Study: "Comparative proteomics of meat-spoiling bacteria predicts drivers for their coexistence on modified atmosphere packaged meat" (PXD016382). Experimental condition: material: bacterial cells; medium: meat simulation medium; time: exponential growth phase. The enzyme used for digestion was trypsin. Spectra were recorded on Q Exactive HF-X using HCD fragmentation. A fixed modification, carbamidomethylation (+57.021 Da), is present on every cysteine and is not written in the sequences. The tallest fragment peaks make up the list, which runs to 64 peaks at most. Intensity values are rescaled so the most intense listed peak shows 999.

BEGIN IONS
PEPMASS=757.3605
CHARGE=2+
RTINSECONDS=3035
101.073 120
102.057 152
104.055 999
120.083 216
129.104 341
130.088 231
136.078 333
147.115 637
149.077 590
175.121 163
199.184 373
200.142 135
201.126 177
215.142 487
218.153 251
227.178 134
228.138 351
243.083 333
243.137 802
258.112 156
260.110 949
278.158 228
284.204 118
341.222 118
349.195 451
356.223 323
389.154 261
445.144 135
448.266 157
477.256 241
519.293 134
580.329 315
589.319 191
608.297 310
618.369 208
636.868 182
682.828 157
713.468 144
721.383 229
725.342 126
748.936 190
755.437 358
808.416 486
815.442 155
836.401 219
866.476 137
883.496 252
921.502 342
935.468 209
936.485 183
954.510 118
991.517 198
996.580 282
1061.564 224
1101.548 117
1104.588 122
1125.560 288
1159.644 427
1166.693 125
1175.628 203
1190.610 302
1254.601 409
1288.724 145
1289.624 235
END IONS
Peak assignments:
147.12	y1
218.15	y2
349.20	y3
477.26	y4
608.30	y5
721.38	y6
808.42	y7
921.50	y8
1125.56	y10
1254.60	y11
260.11	b2
389.15	b3
129.10	y1-H2O
130.09	y1-NH3
200.14	y2-H2O
201.13	y2-NH3
1061.56	y10-CH4SO
1190.61	y11-CH4SO
682.83	y12-H2O^2
243.08	b2-NH3
101.07	immonium Q
102.06	immonium E
104.06	immonium M
Peptide call: MQEGM(+15.99)LSLMQMAK
Estimated probability: 0.99
PTMs: oxidation on M5 | Theoretical neutral mass: 1512.6809 Da | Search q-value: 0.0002 | Protein match: Acetyl-coenzyme A carboxylase carboxyl transferase subunit beta (accD, A0A291C1B9) | Location: 157-169 | Species: Brochothrix thermosphacta
Likely also present: ELIYLQHGIVAMK, charge 2, m/z 757.93; its peaks: b2 243.14, y2 278.16, b3 356.22, y4 448.27, y6 618.37, y7 755.44, y8 883.50, y9 996.58, y10 1159.64